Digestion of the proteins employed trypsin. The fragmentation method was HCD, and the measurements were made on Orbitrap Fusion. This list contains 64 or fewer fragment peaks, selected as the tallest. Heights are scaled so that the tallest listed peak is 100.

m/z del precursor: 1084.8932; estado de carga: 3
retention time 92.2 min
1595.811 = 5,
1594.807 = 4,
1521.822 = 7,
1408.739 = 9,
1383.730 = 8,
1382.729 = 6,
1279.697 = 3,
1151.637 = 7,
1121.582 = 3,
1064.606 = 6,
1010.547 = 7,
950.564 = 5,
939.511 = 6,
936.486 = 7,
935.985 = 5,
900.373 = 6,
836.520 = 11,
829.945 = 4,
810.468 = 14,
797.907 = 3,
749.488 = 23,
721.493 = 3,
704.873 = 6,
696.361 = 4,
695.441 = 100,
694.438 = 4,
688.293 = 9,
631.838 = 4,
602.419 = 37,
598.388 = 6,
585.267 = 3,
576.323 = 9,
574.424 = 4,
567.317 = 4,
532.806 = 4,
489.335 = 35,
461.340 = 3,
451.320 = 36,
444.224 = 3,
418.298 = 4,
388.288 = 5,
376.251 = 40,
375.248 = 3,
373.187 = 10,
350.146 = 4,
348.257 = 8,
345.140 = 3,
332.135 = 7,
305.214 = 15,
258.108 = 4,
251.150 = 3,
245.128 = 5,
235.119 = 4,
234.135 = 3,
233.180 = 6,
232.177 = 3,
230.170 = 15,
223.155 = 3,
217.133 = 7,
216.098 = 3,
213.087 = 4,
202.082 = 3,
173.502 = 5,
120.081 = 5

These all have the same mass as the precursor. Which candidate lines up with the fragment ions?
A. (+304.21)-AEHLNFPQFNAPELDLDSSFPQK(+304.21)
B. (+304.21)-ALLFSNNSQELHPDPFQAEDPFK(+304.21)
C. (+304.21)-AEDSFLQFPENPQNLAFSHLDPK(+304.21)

(+304.21)-ALLFSNNSQELHPDPFQAEDPFK(+304.21) (B). Number of matched b and y ions: 2 for A, 22 for B and 2 for C.

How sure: 99%
Peaks accounted for:
| m/z | ion |
|---|---|
| 120.08 | immonium F |
| 202.08 | int(SN) |
| 213.09 | int(PD) |
| 216.10 | int(SQ) |
| 217.13 | int(PF-CO) |
| 223.16 | int(LH-CO) |
| 235.12 | int(HP) |
| 245.13 | int(PF) |
| 251.15 | int(LH) |
| 258.11 | int(QE) |
| 305.21 | tag ion |
| 345.14 | int(SQE) |
| 348.26 | a1 |
| 350.15 | int(HPD) |
| 373.19 | int(PFQ) |
| 376.25 | b1 |
| 444.22 | int(PFQA) |
| 451.32 | y1 |
| 461.34 | a2 |
| 489.34 | b2 |
| 574.42 | a3 |
| 585.27 | int(PDPFQ) |
| 598.39 | y2 |
| 602.42 | b3 |
| 688.29 | int(PFQAED) |
| 695.44 | y3 |
| 721.49 | a4 |
| 749.49 | b4 |
| 797.91 | y11++ |
| 810.47 | y4 |
| 829.95 | b12++ |
| 836.52 | b5 |
| 935.99 | b14++ |
| 936.49 | b14++ M+1 |
| 939.51 | y5 |
| 950.56 | b6 |
| 1010.55 | y6 |
| 1064.61 | b7 |
| 1121.58 | y7-NH3 |
| 1151.64 | b8 |
| 1279.70 | b9 |
| 1382.73 | y9 |
| 1383.73 | y9 M+1 |
| 1408.74 | b10 |
| 1521.82 | b11 |
| 1594.81 | y11 |
| 1595.81 | y11 M+1 |